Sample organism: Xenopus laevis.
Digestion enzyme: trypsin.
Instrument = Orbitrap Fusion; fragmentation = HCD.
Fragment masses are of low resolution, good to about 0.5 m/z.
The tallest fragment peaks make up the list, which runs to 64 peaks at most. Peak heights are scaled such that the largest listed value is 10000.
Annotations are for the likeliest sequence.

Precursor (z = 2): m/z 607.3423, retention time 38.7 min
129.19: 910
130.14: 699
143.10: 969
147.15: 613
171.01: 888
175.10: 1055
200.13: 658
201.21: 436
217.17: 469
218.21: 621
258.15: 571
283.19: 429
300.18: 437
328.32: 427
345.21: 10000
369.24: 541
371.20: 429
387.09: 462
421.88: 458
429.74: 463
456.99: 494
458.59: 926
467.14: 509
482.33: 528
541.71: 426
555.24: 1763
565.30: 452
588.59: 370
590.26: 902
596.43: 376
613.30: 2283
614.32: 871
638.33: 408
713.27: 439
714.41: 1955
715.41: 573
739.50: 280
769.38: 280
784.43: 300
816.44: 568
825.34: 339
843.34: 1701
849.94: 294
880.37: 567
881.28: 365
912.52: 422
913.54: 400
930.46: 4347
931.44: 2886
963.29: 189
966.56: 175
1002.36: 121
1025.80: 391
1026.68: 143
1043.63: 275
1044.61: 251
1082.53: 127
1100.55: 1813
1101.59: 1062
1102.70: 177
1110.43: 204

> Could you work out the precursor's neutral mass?
Mass (neutral) 1212.670 Da, computed as (m/z − 1.00728) × 2.

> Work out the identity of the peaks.
y1-H2O: 129.19
a2: 143.10
y1: 147.15
b2: 171.01
y2-H2O: 200.13
y2: 218.21
b4: 371.20
b5-H2O: 482.33
y6: 613.30
y6 13C: 614.32
y7: 714.41
y7 13C: 715.41
b8: 769.38
y8-H2O: 825.34
y8: 843.34
y9-H2O: 912.52
y9: 930.46
y9 13C: 931.44
y10: 1043.63
y11-H2O: 1082.53
y11: 1100.55
y11 13C: 1101.59

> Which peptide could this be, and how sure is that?
IGISETPANLAK (very high)

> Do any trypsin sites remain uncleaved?
None were missed.

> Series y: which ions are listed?
y1, y2, y6, y7, y8, y9, y10 and y11.

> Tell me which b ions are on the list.
b2, b4 and b8.